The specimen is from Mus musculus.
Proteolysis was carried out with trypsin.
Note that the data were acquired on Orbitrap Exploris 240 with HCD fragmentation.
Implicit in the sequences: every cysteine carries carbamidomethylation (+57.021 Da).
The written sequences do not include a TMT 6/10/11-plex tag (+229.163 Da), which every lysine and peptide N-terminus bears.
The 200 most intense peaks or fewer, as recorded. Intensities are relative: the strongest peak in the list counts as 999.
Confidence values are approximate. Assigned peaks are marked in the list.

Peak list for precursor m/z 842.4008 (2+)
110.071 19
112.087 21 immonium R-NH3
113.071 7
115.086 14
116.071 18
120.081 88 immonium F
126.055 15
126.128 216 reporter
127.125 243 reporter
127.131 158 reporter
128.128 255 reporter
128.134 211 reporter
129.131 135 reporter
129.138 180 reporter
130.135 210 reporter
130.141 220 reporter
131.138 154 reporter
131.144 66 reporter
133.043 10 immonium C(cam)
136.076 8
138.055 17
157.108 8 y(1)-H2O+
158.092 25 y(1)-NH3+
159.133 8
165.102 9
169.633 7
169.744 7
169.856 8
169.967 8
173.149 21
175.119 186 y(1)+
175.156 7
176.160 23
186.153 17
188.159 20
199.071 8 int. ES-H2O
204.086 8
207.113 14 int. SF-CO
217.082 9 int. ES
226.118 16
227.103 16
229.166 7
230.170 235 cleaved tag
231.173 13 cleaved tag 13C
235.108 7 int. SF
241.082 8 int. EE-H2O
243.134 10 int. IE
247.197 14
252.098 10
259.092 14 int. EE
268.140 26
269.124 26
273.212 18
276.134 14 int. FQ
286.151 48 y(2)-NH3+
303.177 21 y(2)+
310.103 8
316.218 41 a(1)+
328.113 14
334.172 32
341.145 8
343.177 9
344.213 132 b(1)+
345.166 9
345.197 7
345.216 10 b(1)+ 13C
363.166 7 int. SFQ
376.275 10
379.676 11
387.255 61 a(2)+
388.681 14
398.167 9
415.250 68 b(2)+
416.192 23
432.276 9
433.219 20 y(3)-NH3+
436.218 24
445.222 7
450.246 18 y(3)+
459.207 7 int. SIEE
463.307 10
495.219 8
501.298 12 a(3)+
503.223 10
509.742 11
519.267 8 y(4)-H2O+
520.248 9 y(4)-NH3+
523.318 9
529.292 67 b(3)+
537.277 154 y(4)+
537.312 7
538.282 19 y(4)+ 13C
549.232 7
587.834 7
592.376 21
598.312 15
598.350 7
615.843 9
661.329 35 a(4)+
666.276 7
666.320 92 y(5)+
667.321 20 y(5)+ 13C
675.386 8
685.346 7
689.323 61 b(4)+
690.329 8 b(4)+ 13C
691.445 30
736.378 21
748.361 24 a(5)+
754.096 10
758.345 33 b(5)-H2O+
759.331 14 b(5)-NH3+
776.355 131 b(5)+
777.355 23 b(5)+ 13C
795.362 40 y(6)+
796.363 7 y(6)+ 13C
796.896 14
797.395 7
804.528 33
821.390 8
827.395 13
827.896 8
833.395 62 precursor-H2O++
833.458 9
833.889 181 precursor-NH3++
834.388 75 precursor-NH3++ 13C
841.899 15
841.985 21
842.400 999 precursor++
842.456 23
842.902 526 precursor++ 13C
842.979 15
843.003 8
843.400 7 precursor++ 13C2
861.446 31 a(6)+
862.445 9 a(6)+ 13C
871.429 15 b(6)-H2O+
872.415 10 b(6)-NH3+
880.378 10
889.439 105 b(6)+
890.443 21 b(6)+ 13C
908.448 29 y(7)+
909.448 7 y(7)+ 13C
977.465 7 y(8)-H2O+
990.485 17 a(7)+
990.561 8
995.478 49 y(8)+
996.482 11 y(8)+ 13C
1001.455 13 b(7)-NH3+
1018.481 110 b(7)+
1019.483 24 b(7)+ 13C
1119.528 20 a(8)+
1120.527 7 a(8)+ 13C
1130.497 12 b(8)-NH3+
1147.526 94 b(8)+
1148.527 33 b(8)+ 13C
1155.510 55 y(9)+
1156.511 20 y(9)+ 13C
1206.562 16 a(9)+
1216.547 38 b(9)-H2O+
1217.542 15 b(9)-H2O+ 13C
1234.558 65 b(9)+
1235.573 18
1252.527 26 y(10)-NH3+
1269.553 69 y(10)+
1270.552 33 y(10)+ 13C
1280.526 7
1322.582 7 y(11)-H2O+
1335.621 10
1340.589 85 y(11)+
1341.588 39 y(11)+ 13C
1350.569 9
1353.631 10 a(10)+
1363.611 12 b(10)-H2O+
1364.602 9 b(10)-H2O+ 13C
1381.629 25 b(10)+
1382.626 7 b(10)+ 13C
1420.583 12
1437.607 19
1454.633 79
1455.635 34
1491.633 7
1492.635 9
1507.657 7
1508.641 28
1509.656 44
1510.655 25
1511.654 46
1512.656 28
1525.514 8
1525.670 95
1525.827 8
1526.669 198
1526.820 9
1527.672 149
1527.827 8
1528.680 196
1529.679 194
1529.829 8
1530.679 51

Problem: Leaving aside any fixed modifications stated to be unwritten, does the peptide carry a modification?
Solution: None.

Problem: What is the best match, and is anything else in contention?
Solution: NANCSIEESFQR, almost certain

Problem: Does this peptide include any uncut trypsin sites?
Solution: No missed cleavages.

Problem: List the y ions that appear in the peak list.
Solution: y1, y2, y3, y4, y5, y6, y7, y8, y9, y10 and y11.